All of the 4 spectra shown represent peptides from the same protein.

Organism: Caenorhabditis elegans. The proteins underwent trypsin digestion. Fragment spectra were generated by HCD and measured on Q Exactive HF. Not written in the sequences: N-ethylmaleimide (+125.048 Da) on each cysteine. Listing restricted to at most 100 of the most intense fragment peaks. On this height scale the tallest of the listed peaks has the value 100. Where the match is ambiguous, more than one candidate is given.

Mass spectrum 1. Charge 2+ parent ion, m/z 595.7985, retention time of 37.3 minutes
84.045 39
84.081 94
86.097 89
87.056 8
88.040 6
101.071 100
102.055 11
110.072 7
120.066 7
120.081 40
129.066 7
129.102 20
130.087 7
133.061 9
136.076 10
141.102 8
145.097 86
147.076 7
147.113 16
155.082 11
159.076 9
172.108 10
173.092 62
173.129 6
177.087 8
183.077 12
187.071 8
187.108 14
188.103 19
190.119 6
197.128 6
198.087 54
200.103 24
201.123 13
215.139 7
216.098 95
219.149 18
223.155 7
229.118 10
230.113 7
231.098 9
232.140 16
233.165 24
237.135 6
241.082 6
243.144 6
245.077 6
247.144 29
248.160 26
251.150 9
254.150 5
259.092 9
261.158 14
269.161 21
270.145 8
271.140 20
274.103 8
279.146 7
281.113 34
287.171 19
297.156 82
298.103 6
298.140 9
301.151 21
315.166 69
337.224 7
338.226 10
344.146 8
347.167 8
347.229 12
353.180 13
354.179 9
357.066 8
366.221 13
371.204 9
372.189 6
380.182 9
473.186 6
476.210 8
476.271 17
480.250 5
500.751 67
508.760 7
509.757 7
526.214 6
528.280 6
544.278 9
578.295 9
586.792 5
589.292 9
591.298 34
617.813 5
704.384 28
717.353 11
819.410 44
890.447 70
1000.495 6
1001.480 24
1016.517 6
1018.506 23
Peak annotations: E-H2O immonium 84.045 | K-NH3 immonium 84.081 | L/I immonium 86.097 | D immonium 88.040 | Q immonium 101.071 | E immonium 102.055 | y1-H2O 129.102 | y1-NH3 130.087 | a2 145.097 | y1 147.113 | b2-H2O 155.082 | b2 173.092 | y2 248.160 | int(AQA) 271.140 | b3 301.151 | int(DLD) 344.146 | y3 347.229 | b4-H2O 354.179 | b4 372.189 | int(DLDE) 473.186 | y4 476.271 | y9-H2O^2+ 500.751 | y9^2+ 509.757 | precursor-H2O^2+ 586.792 | y5 591.298 | y6 704.384 | y7 819.410 | y8 890.447 | y9-H2O 1000.495 | y9-NH3 1001.480 | y9 1018.506
Peptide: TAQADLDEVTK
P(correct): 99%
Alternative assignments: none in contention

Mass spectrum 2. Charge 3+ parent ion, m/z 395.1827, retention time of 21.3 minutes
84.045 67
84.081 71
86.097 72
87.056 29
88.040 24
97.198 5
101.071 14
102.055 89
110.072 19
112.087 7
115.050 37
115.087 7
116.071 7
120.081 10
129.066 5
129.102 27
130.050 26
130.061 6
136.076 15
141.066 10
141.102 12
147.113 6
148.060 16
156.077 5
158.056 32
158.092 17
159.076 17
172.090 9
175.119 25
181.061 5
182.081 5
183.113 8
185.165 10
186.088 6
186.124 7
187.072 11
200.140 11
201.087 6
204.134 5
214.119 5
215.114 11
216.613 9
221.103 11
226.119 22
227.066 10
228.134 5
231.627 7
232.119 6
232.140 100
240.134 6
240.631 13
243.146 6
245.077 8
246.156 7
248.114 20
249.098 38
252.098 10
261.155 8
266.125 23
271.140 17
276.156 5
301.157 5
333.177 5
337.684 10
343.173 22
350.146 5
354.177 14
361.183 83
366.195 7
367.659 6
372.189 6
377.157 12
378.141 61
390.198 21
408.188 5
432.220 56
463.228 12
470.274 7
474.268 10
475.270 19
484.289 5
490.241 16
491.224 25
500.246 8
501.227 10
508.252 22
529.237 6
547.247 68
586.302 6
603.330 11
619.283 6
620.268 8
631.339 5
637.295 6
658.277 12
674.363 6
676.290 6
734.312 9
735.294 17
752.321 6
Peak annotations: E-H2O immonium 84.045 | L/I immonium 86.097 | D immonium 88.040 | a1 101.071 | E immonium 102.055 | H immonium 110.072 | R-NH3 immonium 112.087 | y1-NH3 158.092 | int(DA-CO) 159.076 | y3-H2O^2+ 172.090 | y1 175.119 | int(DA) 187.072 | int(AE) 201.087 | y2-NH3 215.114 | y4^2+ 216.613 | int(ED-H2O) 227.066 | y2 232.140 | int(ED) 245.077 | b2-H2O 248.114 | b2-NH3 249.098 | b2 266.125 | y3-H2O 343.173 | y3 361.183 | b6-H2O^2+ 367.659 | b3-H2O 377.157 | b3-NH3 378.141 | y4 432.220 | b4-H2O 490.241 | b4-NH3 491.224 | b4 508.252 | y5-H2O 529.237 | y5 547.247 | b5-H2O 619.283 | b5-NH3 620.268 | b5 637.295 | y6-H2O 658.277 | y6 676.290 | b6-H2O 734.312 | b6-NH3 735.294 | b6 752.321
Peptide: QHELEDAEGR
P(correct): 99%
Alternative assignments: none in contention

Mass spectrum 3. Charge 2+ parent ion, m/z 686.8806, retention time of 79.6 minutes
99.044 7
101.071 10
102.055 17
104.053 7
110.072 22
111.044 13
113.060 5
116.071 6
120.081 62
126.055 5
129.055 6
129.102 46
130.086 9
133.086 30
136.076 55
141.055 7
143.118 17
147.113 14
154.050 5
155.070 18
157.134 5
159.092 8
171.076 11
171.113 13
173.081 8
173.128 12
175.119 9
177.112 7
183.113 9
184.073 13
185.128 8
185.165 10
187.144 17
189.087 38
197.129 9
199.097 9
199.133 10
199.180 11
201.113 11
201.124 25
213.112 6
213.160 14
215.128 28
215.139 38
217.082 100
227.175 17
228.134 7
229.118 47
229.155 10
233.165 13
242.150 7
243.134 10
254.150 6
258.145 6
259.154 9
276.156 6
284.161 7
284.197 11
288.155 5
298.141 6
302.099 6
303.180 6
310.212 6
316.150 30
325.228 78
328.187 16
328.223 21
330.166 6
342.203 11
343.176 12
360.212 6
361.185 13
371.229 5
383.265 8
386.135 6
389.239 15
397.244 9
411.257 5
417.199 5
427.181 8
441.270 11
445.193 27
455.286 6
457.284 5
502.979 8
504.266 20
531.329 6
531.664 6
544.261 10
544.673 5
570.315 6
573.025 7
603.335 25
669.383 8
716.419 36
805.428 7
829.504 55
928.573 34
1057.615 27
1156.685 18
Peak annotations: E immonium 102.055 | y1-H2O 129.102 | y1-NH3 130.086 | y1 147.113 | a2 189.087 | b2 217.082 | y2-H2O 258.145 | y2 276.156 | a3 288.155 | b3-H2O 298.141 | b3 316.150 | int(VEV) 328.187 | int(EVL) 342.203 | y3-H2O 371.229 | y3 389.239 | a4 417.199 | b4-H2O 427.181 | int(VEVL) 441.270 | b4 445.193 | int(EVLI) 455.286 | y4 504.266 | b5 544.261 | y5 603.335 | y6 716.419 | y7 829.504 | y8 928.573 | y9 1057.615 | y10 1156.685
Peptide: SEVEVLIVDLEK
P(correct): 99%
Alternative assignments: none in contention

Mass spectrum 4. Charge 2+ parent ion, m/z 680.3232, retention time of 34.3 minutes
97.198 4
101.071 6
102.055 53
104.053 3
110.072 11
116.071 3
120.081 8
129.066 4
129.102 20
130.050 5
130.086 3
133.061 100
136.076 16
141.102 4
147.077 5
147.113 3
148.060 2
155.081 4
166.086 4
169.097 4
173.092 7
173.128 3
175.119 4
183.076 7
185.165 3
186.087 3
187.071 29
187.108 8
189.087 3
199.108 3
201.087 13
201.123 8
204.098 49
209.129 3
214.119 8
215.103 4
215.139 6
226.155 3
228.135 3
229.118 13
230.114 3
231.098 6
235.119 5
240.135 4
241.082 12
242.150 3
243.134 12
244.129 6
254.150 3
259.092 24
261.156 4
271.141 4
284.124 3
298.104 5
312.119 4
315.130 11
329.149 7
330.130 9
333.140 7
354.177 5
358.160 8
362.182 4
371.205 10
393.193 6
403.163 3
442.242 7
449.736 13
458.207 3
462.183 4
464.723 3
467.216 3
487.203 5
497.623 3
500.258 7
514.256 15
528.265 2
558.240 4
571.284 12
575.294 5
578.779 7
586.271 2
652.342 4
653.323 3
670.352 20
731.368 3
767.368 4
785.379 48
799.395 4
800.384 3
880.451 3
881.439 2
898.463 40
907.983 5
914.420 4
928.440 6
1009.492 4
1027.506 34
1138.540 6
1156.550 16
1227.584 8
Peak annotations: Q immonium 101.071 | E immonium 102.055 | y1 133.061 | int(AE-CO) 173.092 | int(AE-H2O) 183.076 | y2-H2O 186.087 | y2-NH3 187.071 | int(VD-CO) 187.108 | int(AE) 201.087 | int(EV-CO) 201.123 | y2 204.098 | int(VD) 215.103 | int(LE-CO) 215.139 | int(EV) 229.118 | int(EE-CO) 231.098 | int(EE-H2O) 241.082 | int(LE) 243.134 | int(EE) 259.092 | int(EEA-H2O) 312.119 | y3-H2O 315.130 | int(QAE) 329.149 | int(EEA) 330.130 | y3 333.140 | b2-NH3 354.177 | int(DLE) 358.160 | b2 371.205 | b6^2+ 393.193 | b3 442.242 | b7^2+ 449.736 | y4 462.183 | int(DLEE) 487.203 | b8^2+ 514.256 | y5-NH3 558.240 | b4 571.284 | b9^2+ 578.779 | b5-H2O 652.342 | b5-NH3 653.323 | b5 670.352 | b6-H2O 767.368 | b6 785.379 | b7-H2O 880.451 | b7-NH3 881.439 | b7 898.463 | b8-H2O 1009.492 | b8 1027.506 | b9-H2O 1138.540 | b9 1156.550 | b10 1227.584
Peptide: K(gg)QAEVDLEEAN
P(correct): 99%
Alternative assignments: none in contention

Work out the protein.
Paramyosin (unc-15, P10567).

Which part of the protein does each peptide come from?
SEVEVLIVDLEK (350-361), KQAEVDLEEAN (628-638), TAQADLDEVTK (664-674), QHELEDAEGR (828-837).

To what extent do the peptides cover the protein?
The sequence coverage is 44 of 872 residues, equal to 5%.